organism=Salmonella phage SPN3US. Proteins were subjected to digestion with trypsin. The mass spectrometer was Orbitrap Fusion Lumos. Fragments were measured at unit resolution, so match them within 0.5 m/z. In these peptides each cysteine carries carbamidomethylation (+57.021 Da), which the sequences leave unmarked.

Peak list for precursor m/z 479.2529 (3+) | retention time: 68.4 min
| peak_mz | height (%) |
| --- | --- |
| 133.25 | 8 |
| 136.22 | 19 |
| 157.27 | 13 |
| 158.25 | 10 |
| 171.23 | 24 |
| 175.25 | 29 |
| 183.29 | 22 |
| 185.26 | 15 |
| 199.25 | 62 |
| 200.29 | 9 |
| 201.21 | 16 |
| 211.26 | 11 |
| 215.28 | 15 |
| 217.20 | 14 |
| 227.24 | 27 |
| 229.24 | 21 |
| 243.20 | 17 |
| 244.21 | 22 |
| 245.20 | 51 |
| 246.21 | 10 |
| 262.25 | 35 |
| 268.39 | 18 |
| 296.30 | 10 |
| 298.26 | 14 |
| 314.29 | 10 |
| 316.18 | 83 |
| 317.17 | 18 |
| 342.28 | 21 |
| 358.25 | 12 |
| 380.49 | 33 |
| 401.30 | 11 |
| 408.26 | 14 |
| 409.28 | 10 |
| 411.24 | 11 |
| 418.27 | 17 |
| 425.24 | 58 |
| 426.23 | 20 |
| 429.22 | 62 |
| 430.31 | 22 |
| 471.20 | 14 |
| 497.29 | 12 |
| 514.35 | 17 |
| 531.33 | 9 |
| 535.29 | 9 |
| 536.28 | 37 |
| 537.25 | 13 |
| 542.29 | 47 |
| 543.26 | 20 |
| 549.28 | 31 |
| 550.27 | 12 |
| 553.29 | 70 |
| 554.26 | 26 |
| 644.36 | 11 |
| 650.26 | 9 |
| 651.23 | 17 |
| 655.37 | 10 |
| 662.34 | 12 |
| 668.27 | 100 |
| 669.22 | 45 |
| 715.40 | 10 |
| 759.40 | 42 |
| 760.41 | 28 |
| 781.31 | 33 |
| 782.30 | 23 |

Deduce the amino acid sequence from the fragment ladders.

The precursor sits at m/z 479.2529 with charge 3+, so the neutral mass is 1434.737 Da.

y series from the C-terminal end, starting value H2O + H+ (19.018):
y1 175.25: +156.23 = R
y2 262.25: +87.00 = S
y3 425.24: +162.99 = Y
y4 553.29: +128.05 = K/Q
y5 668.27: +114.98 = D
y6 781.31: +113.04 = L/I
Gap between the last y ion and the whole peptide (MH+): 654.43 = a stretch of undetermined residues

b series from the N-terminal end, starting value H+ (1.007):
b2 227.24: +226.23 = a gap that could be E + P, or L/I + L/I
b3 342.28: +115.04 = D
b4 471.20: +128.92 = E
b5 542.29: +71.09 = A
b6 655.37: +113.08 = L/I

These steps get as far as [gap 226.23]DEALLD(K/Q)YSR, leaving the gaps open. Read L as L or I.

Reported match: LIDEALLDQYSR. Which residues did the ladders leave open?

LI accounts for the 226.23 gap (calc. 226.168).
The peptide's calculated mass is 1434.735 Da.

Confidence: very strong
Peak assignments:
* 136.22 = immonium Y
* 175.25 = y1
* 199.25 = a2
* 227.24 = b2
* 244.21 = y2-H2O
* 262.25 = y2
* 314.29 = a3
* 342.28 = b3
* 425.24 = y3
* 426.23 = y3 13C
* 471.20 = b4
* 535.29 = y4-H2O
* 542.29 = b5
* 543.26 = b5 13C
* 553.29 = y4
* 554.26 = y4 13C
* 655.37 = b6
* 668.27 = y5
* 669.22 = y5 13C
* 781.31 = y6